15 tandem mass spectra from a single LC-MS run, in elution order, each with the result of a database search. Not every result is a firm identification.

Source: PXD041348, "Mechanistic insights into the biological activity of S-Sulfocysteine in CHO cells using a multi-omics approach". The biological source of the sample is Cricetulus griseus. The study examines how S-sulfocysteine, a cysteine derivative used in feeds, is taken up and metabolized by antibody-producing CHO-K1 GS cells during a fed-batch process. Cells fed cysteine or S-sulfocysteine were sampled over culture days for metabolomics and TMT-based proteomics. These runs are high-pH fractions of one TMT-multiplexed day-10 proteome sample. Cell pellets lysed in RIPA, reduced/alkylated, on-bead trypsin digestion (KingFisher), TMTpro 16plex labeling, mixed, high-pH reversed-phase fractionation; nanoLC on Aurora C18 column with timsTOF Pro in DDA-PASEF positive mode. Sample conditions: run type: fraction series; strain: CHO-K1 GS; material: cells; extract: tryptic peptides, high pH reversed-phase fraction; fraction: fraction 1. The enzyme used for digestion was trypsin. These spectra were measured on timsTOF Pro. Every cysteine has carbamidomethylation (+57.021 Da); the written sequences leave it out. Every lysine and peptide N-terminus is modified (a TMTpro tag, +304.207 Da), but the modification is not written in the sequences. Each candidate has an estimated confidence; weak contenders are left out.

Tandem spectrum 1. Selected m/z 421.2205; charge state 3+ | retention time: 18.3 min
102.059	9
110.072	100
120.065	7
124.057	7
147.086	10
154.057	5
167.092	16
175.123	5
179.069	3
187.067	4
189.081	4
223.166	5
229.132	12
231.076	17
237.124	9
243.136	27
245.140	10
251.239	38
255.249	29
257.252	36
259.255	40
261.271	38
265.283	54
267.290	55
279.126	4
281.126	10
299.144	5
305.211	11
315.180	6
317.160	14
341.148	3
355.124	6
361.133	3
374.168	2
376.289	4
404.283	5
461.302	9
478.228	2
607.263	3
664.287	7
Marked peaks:
y4: 478.228
y5 +E: 607.263
y6 +G: 664.287
b1 +V: 404.283
b2 +G: 461.302
y3-NH3: 374.168
a1: 376.289
internal-GESS: 361.133
imm H: 110.072
whole tag: 305.211
ID: VGHGESSER
Certainty: almost certain

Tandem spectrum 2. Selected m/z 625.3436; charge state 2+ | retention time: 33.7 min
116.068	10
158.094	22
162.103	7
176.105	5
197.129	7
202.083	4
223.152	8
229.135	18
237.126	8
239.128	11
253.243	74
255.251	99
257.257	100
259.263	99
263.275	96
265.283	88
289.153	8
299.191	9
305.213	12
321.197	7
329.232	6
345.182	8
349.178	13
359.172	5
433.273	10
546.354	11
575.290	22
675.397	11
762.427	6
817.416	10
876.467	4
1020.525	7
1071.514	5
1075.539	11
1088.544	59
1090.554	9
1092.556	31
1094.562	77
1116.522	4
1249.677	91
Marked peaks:
y5: 575.290
y7 +LE: 817.416
b1 +Q: 433.273
b2 +L: 546.354
b3 +E: 675.397
b4 +S: 762.427
b5 +N: 876.467
y1-NH3: 158.094
prec: 1249.677
whole tag: 305.213
ID: QLESNQAR
Certainty: highly likely
Protein: E3 ubiquitin-protein ligase UBR4 isoform X2 (Ubr4, A0A9J7FF48)

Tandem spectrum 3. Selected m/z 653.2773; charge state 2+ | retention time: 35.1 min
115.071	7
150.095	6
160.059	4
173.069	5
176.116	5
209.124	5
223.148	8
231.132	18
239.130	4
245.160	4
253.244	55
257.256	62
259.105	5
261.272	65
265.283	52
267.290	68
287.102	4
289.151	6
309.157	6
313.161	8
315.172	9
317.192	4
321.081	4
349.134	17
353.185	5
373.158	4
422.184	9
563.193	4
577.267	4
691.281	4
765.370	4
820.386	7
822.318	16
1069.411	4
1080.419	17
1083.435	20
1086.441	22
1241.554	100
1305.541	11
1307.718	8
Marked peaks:
y3 +SCR: 422.184
y6-CH4SO: 691.281
y7-CH4SO: 822.318
b5-CH4SO: 820.386
ID: DMAM(+15.99)DSCR
Certainty: less likely
Not ruled out: DM(+15.99)AMDSCR (less likely)

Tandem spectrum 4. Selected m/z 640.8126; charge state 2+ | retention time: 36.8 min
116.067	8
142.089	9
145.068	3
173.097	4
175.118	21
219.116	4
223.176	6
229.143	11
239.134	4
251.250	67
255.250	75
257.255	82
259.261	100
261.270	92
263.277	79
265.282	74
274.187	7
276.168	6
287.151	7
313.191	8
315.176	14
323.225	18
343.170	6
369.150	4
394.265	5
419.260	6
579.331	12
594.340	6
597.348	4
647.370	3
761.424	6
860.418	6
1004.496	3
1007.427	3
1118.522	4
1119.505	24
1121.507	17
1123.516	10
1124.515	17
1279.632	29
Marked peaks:
y1 +R: 175.118
y2 +V: 274.187
b1 +N: 419.260
b6: 1007.427
ID: NPSCEDVR
Certainty: highly likely

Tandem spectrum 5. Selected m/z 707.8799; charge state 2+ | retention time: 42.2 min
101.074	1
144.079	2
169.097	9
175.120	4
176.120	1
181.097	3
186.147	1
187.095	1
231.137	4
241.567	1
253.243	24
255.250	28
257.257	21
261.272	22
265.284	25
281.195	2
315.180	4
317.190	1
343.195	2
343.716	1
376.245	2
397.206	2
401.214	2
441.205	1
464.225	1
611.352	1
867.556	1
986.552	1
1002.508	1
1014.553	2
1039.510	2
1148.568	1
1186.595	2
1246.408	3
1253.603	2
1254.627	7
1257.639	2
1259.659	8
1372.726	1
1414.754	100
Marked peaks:
y1 +R: 175.120
y3 +PE: 401.214
y10: 1039.510
b1 +A: 376.245
b8: 1014.553
a8: 986.552
prec: 1414.754
ID: AAPAAQAEPER
Certainty: highly likely

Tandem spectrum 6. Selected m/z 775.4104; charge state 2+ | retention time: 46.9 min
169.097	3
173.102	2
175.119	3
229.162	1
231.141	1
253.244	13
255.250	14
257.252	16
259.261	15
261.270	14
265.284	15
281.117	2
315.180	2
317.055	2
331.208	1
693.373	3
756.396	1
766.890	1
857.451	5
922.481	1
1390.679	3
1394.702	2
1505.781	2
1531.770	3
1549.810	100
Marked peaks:
y1 +R: 175.119
y3 +GV: 331.208
y7: 756.396
y8 +T: 857.451
b4: 693.373
b6 +TQ: 922.481
prec-NH3 2+: 766.890
prec: 1549.810
ID: TTADTQPAEGVR
Certainty: highly likely

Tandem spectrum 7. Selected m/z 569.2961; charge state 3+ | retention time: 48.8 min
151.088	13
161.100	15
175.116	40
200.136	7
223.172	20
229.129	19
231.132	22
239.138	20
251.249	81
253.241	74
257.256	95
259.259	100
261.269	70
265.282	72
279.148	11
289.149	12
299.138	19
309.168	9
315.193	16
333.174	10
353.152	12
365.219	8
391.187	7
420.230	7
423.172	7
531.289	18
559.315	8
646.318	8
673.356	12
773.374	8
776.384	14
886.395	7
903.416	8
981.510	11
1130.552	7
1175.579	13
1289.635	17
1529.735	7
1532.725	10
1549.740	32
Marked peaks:
y1 +R: 175.116
y4 +NLE: 531.289
y5 +D: 646.318
y7 +QE: 903.416
y9 +NL: 1130.552
b7: 1175.579
b8 +N: 1289.635
y7-NH3: 886.395
b2-NH3: 559.315
b3-NH3: 673.356
ID: DRNLQEDNLER
Certainty: highly likely

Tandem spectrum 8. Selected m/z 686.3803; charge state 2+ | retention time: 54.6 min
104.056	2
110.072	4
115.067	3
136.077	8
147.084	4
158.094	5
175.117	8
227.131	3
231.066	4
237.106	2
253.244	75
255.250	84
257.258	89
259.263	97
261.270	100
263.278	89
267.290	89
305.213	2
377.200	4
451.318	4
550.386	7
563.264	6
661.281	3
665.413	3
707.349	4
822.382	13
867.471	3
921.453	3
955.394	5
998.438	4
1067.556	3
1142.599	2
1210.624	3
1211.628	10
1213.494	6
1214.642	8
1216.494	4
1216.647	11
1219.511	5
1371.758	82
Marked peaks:
y1 +K: 451.318
y2 +V: 550.386
y3 +D: 665.413
y5 +SD: 867.471
b4: 707.349
b5 +D: 822.382
b6 +V: 921.453
prec: 1371.758
whole tag: 305.213
ID: AESDDVK
Certainty: highly likely

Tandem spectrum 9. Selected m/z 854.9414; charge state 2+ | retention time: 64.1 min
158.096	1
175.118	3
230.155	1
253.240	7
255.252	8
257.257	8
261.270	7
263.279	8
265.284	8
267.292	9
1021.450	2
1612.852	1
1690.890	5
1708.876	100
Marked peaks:
y1 +R: 175.118
y10: 1021.450
prec: 1708.876
ID: VANVSAAEDSASQR
Certainty: about even

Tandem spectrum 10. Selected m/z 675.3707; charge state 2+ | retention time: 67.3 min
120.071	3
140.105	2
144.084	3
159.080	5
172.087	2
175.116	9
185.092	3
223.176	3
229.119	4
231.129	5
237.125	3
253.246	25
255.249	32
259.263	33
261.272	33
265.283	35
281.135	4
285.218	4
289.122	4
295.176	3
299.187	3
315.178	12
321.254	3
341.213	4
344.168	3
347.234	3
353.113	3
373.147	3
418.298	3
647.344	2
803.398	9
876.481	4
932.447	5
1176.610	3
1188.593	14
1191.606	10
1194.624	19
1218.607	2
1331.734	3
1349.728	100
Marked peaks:
y1 +R: 175.116
y9: 803.398
y10 +E: 932.447
b1 +L: 418.298
b7: 876.481
prec: 1349.728
ID: LEGASGGIGER
Certainty: highly likely

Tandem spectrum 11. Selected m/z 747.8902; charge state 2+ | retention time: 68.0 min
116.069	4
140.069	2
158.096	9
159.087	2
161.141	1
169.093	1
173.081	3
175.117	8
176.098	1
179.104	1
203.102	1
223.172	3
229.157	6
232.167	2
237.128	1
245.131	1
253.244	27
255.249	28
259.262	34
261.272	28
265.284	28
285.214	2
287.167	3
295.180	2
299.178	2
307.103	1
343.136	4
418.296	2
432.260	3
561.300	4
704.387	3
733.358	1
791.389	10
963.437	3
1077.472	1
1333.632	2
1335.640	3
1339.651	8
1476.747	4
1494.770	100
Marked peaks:
y1 +R: 175.117
y4 +GLS: 432.260
y5 +E: 561.300
y7 +TE: 791.389
y9 +GD: 963.437
y10 +N: 1077.472
b1 +L: 418.296
b4 +NGD: 704.387
prec: 1494.770
ID: LNGDTEEGLSR
Certainty: highly likely

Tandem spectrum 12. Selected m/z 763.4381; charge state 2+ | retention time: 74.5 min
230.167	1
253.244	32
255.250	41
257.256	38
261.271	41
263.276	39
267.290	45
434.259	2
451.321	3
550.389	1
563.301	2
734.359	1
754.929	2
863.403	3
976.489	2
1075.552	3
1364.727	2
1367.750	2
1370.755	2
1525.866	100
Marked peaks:
y1 +K: 451.321
y2 +V: 550.389
b1 +E: 434.259
b2 +E: 563.301
b4 +GN: 734.359
b5 +E: 863.403
b6 +L: 976.489
b7 +V: 1075.552
prec-NH3 2+: 754.929
prec: 1525.866
ID: EEGNELVK
Certainty: highly likely

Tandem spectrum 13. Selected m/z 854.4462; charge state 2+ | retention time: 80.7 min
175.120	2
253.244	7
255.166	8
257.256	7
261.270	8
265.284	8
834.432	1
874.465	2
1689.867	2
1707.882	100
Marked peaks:
y1 +R: 175.120
y8: 874.465
b6: 834.432
prec: 1707.882
ID: GAQGTDASLEELGR
Certainty: about even

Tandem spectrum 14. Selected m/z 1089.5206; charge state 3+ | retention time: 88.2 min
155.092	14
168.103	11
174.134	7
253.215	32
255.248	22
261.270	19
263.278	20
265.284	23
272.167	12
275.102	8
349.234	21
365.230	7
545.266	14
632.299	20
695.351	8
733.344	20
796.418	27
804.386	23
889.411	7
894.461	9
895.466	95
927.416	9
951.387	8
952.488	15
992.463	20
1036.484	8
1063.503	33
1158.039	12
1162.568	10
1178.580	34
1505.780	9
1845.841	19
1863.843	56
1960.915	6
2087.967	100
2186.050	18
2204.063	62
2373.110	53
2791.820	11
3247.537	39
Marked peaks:
y2 +PR: 272.167
y5 +SGE: 545.266
y6 +S: 632.299
y7 +T: 733.344
y8 +A: 804.386
y10 +ST: 992.463
y11 +A: 1063.503
y12 +V: 1162.568
y23 2+: 1158.039
b4: 695.351
b6 +TV: 895.466
b7 +G: 952.488
b9 +PE: 1178.580
b16: 1863.843
b19 +LQV: 2204.063
y21-NH3 2+: 1036.484
b16-H2O: 1845.841
b18-NH3: 2087.967
b19-H2O: 2186.050
ID: TSSDTVGPEPDGSQNSLQVASTATSSGEPR
Certainty: highly likely
Protein: Membrane-associated phosphatidylinositol transfer protein 1 (Pitpnm1, G3I3Z0)

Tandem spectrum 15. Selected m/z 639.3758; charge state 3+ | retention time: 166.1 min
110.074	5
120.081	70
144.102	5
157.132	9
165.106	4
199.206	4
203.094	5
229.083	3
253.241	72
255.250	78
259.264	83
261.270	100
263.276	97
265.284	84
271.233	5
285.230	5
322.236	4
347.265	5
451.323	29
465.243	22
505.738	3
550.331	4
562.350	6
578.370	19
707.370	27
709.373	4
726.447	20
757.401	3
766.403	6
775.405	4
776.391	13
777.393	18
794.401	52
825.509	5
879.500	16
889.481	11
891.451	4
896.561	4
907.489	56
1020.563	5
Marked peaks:
y1 +K: 451.323
y3 +FQ: 726.447
y4 +V: 825.509
y5 +A: 896.561
b1 +C: 465.243
b3 +IE: 707.370
b4 +S: 794.401
b5 +L: 907.489
b6 +I: 1020.563
y2-NH3: 562.350
b4-H2O: 776.391
b5-H2O: 889.481
a2: 550.331
a4: 766.403
imm F: 120.081
ID: CIESLIAVFQK
Certainty: almost certain